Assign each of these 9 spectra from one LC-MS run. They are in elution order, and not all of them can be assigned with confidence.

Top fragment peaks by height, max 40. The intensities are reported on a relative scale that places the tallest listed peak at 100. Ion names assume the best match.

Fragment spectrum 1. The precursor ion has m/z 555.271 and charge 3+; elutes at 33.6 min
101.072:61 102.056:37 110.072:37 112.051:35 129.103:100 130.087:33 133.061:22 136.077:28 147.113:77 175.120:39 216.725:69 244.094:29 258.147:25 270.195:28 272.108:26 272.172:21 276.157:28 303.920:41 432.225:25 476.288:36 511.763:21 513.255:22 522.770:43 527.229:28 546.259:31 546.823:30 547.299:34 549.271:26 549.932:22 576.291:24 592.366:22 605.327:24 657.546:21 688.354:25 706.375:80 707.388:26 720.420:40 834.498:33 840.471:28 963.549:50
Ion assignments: 147.11 y1 +K; 476.29 y4 +SNK; 605.33 y5 +E; 706.38 y6 +T; 511.76 y9 2+ +STQ; 576.29 y10 2+ +E; 272.11 b2 +C[Pyro-carbamidomethyl]K; 513.26 b4 +QL; 129.10 y1-H2O; 130.09 y1-NH3; 688.35 y6-H2O; 549.27 precursor-H2O 3+; 101.07 imm Q; 102.06 imm E
Rank 1: C[Pyro-carbamidomethyl]KQLESTQTESNKK
Match confidence: 0.75

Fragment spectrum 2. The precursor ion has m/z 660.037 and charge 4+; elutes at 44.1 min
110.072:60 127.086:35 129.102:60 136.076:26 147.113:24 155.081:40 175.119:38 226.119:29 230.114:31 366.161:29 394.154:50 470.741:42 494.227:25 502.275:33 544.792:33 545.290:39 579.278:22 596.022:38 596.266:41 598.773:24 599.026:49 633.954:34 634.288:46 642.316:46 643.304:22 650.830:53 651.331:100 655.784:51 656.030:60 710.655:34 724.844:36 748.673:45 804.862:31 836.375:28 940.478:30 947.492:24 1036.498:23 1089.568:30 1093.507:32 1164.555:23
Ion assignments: 175.12 y1 +R; 502.28 y5; 940.48 y9; 470.74 y9 2+; 724.84 y13 2+; 804.86 y14 2+ +C[Carbamidomethyl]; 633.95 y17 3+ +GPH; 710.66 y19 3+ +TE; 748.67 y20 3+ +N; 394.15 b3 +C[Pyro-carbamidomethyl]LH; 366.16 a3; 655.78 precursor-NH3 4+; 110.07 imm H; 136.08 imm Y; 634.29 y17 3+ iso1; 656.03 precursor-NH3 4+ iso1
Rank 1: C[Pyro-carbamidomethyl]LHNTEGPHC[Carbamidomethyl]GYC[Carbamidomethyl]KPGFHGQAAR
Match confidence: 0.40

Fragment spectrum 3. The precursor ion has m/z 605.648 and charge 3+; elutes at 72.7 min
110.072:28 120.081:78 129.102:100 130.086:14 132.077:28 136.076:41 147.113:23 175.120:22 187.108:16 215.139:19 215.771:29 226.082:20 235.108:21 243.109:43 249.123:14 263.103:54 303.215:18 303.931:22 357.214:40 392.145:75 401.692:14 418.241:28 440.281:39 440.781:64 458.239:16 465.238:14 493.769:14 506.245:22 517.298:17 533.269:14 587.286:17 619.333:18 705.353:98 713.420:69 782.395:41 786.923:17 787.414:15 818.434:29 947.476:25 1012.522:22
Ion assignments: 147.11 y1 +K; 506.25 y4 +TEE; 619.33 y5 +L; 782.40 y6 +Y; 705.35 b6; 129.10 y1-H2O; 130.09 y1-NH3; 401.69 b7-H2O 2+; 120.08 imm F; 136.08 imm Y
Rank 1: EGKDFKDVIYLTEEK as its M+1 isotope
Match confidence: 0.90
PTMs: none
Organism: Mus musculus
Residues whose order the peaks leave open: E1-K6, D7-I9, T12-E14

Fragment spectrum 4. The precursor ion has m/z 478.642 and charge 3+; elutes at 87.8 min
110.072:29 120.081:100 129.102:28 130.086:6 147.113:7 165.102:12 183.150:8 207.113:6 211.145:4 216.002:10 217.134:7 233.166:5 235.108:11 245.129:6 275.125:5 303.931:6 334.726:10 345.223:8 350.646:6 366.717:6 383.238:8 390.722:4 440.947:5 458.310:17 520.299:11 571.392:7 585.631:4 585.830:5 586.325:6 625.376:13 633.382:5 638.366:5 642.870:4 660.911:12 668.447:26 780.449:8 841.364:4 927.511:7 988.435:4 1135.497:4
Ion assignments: 345.22 y3 +IGR; 458.31 y4 +I; 571.39 y5 +I; 668.45 y6 +P; 334.73 y6 2+; 660.91 y12 2+; 638.37 b6
Rank 1: LVT[Dehydrated]GWVKPIIIGR
Match confidence: 0.80

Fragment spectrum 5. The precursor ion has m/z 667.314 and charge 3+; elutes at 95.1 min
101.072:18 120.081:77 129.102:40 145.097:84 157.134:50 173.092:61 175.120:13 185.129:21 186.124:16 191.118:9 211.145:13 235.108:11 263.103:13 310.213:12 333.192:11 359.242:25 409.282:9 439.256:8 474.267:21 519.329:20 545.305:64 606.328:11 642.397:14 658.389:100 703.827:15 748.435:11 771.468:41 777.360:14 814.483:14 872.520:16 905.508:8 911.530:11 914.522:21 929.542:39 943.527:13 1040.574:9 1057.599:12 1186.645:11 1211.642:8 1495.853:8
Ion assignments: 519.33 y4; 703.83 y12 2+; 777.36 y13 2+ +F; 185.13 b2 +AL; 129.10 y1-H2O; 157.13 a2; 120.08 imm F
Rank 1: ALFDFN[Deamidated]GNDEEDLPFKK
Match confidence: 0.60
Also possible: ALFDFNGN[Deamidated]DEEDLPFKK (0.10)
The peaks do not settle the modification site.

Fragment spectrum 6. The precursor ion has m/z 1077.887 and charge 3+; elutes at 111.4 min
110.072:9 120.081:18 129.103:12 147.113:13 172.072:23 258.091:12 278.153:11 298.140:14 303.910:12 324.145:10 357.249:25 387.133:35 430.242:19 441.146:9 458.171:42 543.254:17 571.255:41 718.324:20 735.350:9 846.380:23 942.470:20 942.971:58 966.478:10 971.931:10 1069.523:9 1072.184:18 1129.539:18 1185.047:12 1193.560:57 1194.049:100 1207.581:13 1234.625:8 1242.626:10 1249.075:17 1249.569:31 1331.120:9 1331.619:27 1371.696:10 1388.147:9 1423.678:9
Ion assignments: -
Rank 1: unassigned

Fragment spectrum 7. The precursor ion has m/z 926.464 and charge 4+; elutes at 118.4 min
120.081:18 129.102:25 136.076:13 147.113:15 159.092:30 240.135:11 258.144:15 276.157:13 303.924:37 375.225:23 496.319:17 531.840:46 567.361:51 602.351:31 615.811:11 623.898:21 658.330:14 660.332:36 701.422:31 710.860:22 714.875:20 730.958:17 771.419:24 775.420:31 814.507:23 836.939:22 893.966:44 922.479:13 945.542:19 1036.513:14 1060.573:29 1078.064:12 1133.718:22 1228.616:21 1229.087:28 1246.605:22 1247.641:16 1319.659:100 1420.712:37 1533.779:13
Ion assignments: 147.11 y1 +K; 276.16 y2 +E; 375.23 y3 +V; 602.35 y5 +NI; 701.42 y6 +V; 814.51 y7 +L; 945.54 y8 +M; 1060.57 y9 +D; 258.14 b2 +KE; 658.33 b11 2+; 714.88 b12 2+ +L; 771.42 b13 2+ +L; 836.94 b14 2+ +M; 893.97 b15 2+ +N; 1228.62 b22 2+; 129.10 y1-H2O; 240.14 b2-H2O; 136.08 imm Y; 159.09 imm W
Rank 1: KEPEDGRLVQYLLMNPTNDGGQWDMLVNIVEK as its M+1 isotope
Match confidence: 0.55
Also possible: KEPEDGRLVQYLLMNPTN[Deamidated]DGGQWDMLVNIVEK (0.25); KEPEDGRLVQYLLMNPTNDGGQ[Deamidated]WDMLVNIVEK (0.05)
Either deamidation, or the instrument picked a heavier isotope.
Organism: Mus musculus

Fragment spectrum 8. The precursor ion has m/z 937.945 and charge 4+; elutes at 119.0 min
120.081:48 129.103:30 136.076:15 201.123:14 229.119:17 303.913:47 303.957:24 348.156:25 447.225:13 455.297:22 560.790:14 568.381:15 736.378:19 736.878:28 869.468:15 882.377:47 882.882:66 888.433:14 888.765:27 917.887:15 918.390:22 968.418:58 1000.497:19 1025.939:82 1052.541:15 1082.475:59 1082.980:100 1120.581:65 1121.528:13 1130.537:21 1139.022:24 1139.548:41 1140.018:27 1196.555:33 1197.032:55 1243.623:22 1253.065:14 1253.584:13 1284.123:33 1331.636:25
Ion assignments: 882.38 y14 2+; 917.89 y15 2+ +A; 968.42 y16 2+ +T; 1025.94 y17 2+ +D; 1082.48 y18 2+ +L; 1139.02 y19 2+ +I; 1253.07 y21 2+ +LD; 455.30 b4; 568.38 b5 +I; 869.47 b8 +DGE; 1130.54 b10 +TC[Carbamidomethyl]; 1243.62 b11 +L; 736.38 b13 2+ +LD; 136.08 imm Y; 736.88 b13 2+ iso1; 882.88 y14 2+ iso1; 918.39 y15 2+ iso1; 1082.98 y18 2+ iso1
Rank 1: KQVVIDGETC[Carbamidomethyl]LLDILDTAGQEEYSAMRDQYMR as its M+1 isotope
Match confidence: 0.40

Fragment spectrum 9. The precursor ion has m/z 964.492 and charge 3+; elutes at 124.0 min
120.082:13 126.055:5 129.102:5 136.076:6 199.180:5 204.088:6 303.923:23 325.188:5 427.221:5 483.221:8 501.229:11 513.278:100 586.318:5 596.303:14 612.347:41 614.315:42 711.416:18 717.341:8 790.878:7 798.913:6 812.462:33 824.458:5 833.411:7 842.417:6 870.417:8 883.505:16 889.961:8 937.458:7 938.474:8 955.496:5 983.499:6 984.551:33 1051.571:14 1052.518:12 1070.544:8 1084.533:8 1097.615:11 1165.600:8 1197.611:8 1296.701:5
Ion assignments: 937.46 y8; 1084.53 y9 +F; 1197.61 y10 +L; 717.34 b12 2+; 790.88 b13 2+ +F; 129.10 y1-H2O; 833.41 y7-NH3; 199.18 a2; 120.08 imm F; 136.08 imm Y
Rank 1: ILDDVKEDDYLNFILFSTDVTTWK as its M+1 isotope
Match confidence: 0.60

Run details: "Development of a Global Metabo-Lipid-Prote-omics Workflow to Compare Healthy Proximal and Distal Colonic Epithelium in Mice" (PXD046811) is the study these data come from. The biological material was derived from Mus musculus. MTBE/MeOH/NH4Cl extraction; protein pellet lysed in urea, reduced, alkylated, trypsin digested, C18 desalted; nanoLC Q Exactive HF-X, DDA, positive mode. Sample details: genotype: wild type; health: healthy. Proteins were proteolysed with trypsin. Precursors were fragmented using HCD; instrument: Q Exactive HF-X.